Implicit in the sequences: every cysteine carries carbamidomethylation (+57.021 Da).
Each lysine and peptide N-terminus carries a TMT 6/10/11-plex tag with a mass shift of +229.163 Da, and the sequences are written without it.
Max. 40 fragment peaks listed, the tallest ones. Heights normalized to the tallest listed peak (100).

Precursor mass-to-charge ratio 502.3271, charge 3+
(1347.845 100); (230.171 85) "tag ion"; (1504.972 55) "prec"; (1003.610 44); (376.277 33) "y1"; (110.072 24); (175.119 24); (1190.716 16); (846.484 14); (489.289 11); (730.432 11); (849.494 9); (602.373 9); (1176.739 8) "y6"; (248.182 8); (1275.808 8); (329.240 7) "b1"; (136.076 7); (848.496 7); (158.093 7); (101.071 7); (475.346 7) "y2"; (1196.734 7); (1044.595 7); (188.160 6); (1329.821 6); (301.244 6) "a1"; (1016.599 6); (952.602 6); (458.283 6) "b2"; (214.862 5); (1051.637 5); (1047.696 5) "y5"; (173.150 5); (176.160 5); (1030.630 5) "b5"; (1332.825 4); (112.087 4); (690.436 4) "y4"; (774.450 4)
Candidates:
1. VEKNTVK (prob. 0.90)
Modifications: only the fixed ones; Mass error: +0.1 ppm; Intensity explained: 37%; Protein match: Inhibitor of nuclear factor kappa-B kinase-interacting protein (IKBIP, Q70UQ0); Stretches of unproven order: N4-T5

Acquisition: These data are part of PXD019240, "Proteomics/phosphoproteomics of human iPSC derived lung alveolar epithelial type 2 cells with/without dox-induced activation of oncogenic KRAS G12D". The material is from Homo sapiens. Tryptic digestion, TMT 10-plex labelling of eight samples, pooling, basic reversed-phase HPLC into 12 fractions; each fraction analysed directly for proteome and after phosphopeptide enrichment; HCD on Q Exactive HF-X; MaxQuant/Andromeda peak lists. Recorded for this sample: strain: iPSC line with NKX2-1 GFP and SFTPC tdTomato reporters; material: iPSC-derived alveolar epithelial type 2 cells; genotype: doxycycline-inducible KRAS G12D in AAVS1; extract: whole proteome; tmt mix: doxycycline vs vehicle. The proteins were cleaved with trypsin. Spectra were acquired on Q Exactive HF-X. These are deconvoluted peaks, so an ion of higher charge, the precursor included, can appear at its 1+ m/z.